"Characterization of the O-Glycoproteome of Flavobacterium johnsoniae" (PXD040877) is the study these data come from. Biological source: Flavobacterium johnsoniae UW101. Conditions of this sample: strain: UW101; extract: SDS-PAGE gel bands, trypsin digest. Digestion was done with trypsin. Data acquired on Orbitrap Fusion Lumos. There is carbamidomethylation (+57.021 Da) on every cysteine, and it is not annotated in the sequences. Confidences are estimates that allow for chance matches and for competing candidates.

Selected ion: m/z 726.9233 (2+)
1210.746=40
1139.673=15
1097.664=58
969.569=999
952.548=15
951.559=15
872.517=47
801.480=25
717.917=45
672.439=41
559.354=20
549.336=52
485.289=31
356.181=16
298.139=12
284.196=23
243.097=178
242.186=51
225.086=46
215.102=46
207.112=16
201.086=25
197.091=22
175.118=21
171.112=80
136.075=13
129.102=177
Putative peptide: [Acetyl]-AEIKPAEISAILR
Posterior probability: 0.99
Modifications: acetylation on the N-terminus | Precursor error: -1.9 ppm | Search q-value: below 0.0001 | Protein: ATP synthase subunit alpha (atpA, A5FL34) | Position in protein: 2-14 | Residues the ladder does not order: A1-E2, S9-L12
Assignments:
1210.746=40 (y11)
1139.673=15 (n/a)
1097.664=58 (y10)
969.569=999 (y9)
952.548=15 (y9-NH3)
951.559=15 (y9-H2O)
872.517=47 (y8)
801.480=25 (y7)
717.917=45 (parent-H2O++)
672.439=41 (y6)
559.354=20 (y5)
549.336=52 (y10++)
485.289=31 (y9++)
356.181=16 (b3)
298.139=12 (internal-PAE)
284.196=23 (n/a)
243.097=178 (b2)
242.186=51 (internal-IK)
225.086=46 (b2-H2O)
215.102=46 (a2)
207.112=16 (n/a)
201.086=25 (internal-AE)
197.091=22 (n/a)
175.118=21 (y1)
171.112=80 (n/a)
136.075=13 (n/a)
129.102=177 (n/a)